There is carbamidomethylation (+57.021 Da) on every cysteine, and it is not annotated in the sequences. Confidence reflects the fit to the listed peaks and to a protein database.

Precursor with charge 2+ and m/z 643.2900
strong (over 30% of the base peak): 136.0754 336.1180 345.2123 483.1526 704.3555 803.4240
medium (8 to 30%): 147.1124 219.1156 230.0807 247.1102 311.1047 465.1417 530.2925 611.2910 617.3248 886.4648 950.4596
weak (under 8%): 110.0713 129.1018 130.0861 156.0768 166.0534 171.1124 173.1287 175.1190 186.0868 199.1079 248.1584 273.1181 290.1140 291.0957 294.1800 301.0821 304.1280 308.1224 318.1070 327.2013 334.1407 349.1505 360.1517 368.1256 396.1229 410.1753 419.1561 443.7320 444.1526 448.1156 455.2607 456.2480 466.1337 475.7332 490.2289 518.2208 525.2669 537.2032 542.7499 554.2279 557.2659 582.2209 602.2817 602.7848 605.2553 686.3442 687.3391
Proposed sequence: DGYM(+15.99)VSSGQPTK [high]
PTMs: oxidation on M4 | Calculated monoisotopic mass: 1284.5656 Da | Precursor error: -0.1 ppm | Explained intensity: 88% | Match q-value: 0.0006 | Residues the ladder does not order: D1-G2, G8-Q9
Peak assignments: 129.1018 y1-18; 130.0861 y1-17; 136.0754 imm(Y); 147.1124 y1; 171.1124 int PT-28; 186.0868 int GQ; 199.1079 int PT; 219.1156 int M(+15.99)V-28; 247.1102 int M(+15.99)V; 248.1584 y2; 273.1181 int SGQ; 308.1224 a3; 311.1047 int YM(+15.99); 318.1070 b3-18; 327.2013 y3-18; 334.1407 int M(+15.99)VS; 336.1180 b3; 345.2123 y3; 360.1517 int SSGQ; 368.1256 int GYM(+15.99); 410.1753 int YM(+15.99)V; 419.1561 b4-64; 443.7320 y9-64^2+; 455.2607 y4-18; 456.2480 y4-17; 465.1417 b4-18; 475.7332 y9^2+; 483.1526 b4; 518.2208 b5-64; 525.2669 y10-64^2+; 530.2925 y5; 554.2279 a5; 557.2659 y10^2+; 582.2209 b5; 605.2553 b6-64; 611.2910 prec-64^2+; 617.3248 y6; 686.3442 y7-18; 704.3555 y7; 803.4240 y8; 886.4648 y9-64; 950.4596 y9

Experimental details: Sample organism: Arabidopsis thaliana. Experimental condition: material: anthers; time: flower stage 12-15; genotype: QQS overexpression (35S:QQS-GFP); extract: anti-GFP immunoprecipitation. The enzyme used for digestion was trypsin. Spectra were recorded on LTQ using HCD fragmentation.